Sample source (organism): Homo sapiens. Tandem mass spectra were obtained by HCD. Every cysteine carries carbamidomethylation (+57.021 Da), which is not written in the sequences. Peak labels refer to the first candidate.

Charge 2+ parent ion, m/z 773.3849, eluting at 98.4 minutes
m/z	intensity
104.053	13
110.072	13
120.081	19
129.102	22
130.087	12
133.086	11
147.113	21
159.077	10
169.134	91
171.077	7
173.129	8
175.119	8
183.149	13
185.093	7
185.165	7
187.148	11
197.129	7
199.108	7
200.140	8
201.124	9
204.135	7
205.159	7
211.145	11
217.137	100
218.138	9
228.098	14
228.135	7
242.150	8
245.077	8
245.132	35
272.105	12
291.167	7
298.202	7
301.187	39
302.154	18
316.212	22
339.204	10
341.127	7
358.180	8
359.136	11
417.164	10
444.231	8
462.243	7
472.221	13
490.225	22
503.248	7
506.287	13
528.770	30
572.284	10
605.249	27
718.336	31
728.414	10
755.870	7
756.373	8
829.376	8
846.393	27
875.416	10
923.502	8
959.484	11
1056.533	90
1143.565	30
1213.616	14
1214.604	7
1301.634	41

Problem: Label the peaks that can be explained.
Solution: immonium M 104.053; internal GT 159.077; internal PL-CO 183.149; internal SP 185.093; internal PL 211.145; a2 217.137; internal LQ 242.150; y2-H2O 245.077; b2 245.132; b3 302.154; internal PLQ 339.204; b5-H2O 472.221; y9^2 528.770; y10^2 572.284; y5 605.249; y6 718.336; y7-NH3 829.376; y7 846.393; b9-H2O 923.502; y8 959.484; b10 1056.533; y10 1143.565; y12 1301.634

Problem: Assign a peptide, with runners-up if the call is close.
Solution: IMGTSPLQIDRAED - confident, 99%

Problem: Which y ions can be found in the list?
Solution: y5, y6, y7, y8, y9, y10 and y12.